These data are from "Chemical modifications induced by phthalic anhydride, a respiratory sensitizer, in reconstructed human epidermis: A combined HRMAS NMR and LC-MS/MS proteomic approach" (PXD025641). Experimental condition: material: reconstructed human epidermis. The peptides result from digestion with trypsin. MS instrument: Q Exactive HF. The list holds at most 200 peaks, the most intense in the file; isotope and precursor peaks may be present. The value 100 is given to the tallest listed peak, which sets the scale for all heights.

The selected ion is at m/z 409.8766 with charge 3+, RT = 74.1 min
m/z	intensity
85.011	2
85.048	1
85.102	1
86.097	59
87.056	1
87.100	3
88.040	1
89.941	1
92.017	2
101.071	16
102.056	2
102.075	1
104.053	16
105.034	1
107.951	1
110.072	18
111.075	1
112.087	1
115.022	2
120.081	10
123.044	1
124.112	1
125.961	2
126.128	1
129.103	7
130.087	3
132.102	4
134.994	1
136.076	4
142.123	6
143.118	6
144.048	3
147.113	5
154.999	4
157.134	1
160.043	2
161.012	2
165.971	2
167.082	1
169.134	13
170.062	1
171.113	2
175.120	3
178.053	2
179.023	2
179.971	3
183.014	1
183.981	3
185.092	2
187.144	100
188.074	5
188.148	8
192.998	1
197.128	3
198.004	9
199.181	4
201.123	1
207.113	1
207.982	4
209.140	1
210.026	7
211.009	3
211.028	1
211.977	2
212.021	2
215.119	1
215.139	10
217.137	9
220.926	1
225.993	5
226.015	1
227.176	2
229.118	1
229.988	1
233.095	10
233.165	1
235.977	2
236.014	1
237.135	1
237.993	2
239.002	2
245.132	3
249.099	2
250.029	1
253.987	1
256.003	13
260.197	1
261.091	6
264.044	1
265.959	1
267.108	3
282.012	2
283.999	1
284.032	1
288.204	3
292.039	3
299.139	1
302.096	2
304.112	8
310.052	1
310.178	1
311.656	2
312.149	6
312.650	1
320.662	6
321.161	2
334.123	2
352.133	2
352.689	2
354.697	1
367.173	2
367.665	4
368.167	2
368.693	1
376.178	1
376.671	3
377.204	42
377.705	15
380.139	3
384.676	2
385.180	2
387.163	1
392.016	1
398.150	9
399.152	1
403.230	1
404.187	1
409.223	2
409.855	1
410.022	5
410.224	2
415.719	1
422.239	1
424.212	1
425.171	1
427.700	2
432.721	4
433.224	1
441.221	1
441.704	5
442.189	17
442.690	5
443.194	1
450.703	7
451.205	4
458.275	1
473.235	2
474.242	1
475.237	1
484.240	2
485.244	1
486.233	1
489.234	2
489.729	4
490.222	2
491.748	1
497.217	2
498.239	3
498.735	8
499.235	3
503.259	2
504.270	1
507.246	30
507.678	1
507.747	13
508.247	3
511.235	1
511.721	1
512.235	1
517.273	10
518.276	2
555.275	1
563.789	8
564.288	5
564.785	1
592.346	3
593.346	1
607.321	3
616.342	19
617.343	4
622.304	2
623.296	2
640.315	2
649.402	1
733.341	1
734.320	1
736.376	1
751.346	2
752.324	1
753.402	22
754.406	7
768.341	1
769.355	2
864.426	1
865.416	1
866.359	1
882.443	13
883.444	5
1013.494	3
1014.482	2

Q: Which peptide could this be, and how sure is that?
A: TIMEHVRDNL
Probability: 0.99

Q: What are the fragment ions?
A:
132.102	y1
517.273	y4
616.342	y5
753.402	y6
377.204	y6++
882.443	y7
1013.494	y8
507.246	y8++
563.789	y9++
215.139	b2
491.748	b8++
229.118	y2-NH3
736.376	y6-NH3
368.693	y6-NH3++
864.426	y7-H2O
865.416	y7-NH3
432.721	y7-H2O++
498.239	y8-H2O++
498.735	y8-NH3++
555.275	y9-NH3++
197.128	b2-H2O
187.144	a2
209.140	int HV-CO
217.137	int IM-CO
233.095	int ME-CO
237.135	int HV
245.132	int IM
249.099	int EH-H2O
261.091	int ME
267.108	int EH
380.139	int MEH-H2O
398.150	int MEH
485.244	int VRDN
497.217	int MEHV
511.235	int IMEH
86.097	Imm-L/I
87.056	Imm-N
88.040	Imm-D
102.056	Imm-E
104.053	Imm-M
110.072	Imm-H
112.087	Imm-R-NH3
87.100	Imm-L/I isotope
111.075	Imm-H isotope
188.148	a2 isotope
377.705	y6++ isotope
399.152	int MEH isotope
433.224	y7-H2O++ isotope
499.235	y8-NH3++ isotope
507.747	y8++ isotope
508.247	y8++ 2nd isotope
518.276	y4 isotope
564.288	y9++ isotope
564.785	y9++ 2nd isotope
617.343	y5 isotope
754.406	y6 isotope
883.444	y7 isotope

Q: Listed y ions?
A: y1, y4, y5, y6, y7, y8 and y9.

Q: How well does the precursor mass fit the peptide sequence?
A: theoretical_mz=409.8765; error=+0.2 ppm.

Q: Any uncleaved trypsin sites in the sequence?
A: The peptide has 1, after R7.